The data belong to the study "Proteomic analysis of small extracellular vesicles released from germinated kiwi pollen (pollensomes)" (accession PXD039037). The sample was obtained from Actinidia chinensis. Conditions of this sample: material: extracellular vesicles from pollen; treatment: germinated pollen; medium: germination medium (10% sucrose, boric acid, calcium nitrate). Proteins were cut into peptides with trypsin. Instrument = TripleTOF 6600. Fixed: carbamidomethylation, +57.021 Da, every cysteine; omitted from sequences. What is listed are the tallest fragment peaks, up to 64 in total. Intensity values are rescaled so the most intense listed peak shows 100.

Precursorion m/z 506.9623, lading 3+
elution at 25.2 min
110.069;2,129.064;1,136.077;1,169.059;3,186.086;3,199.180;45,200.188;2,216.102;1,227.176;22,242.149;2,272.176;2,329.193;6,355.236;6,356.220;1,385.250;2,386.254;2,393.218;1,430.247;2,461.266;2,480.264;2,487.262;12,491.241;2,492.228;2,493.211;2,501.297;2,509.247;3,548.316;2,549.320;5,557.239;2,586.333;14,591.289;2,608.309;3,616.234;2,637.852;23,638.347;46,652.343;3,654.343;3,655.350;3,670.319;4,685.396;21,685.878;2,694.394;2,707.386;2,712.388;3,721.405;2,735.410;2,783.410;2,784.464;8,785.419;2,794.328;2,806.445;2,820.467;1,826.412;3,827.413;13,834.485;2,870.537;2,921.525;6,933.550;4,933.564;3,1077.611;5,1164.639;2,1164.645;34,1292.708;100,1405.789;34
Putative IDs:
1. ILQSGVHVVVGTPGR (99%)
Mods: none; Chemical formula: C67H115N21O19; Monoisotopic mass: 1517.8678 Da; Matched intensity: 80%; Bond coverage: 11 of 14; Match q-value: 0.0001; Neutral mass: 1517.865 Da; Stretches of unproven order: G5-V6, P13-R15
Labelled peaks:
| m/z | ion |
|---|---|
| 1292.708 | y13 |
| 638.347 | y13-NH3++ |
| 199.180 | a2 |
| 1164.645 | y12 |
| 1405.789 | y14 |
| 637.852 | y13-H2O++ |
| 227.176 | b2 |
| 685.396 | y7 |
| 586.333 | y6 |
| 487.262 | y5 |
| 784.464 | y8 |
| 329.193 | y3 |
| 355.236 | b3 |
| 921.525 | y9 |
| 1077.611 | y11 |
| 933.550 | b9 |
| 461.266 | y9++ |
| 110.069 | immonium H |
| 834.485 | b8 |
| 430.247 | y4 |
| 694.394 | y14-H2O++ |
| 735.410 | b7 |
| 242.149 | int. LQ |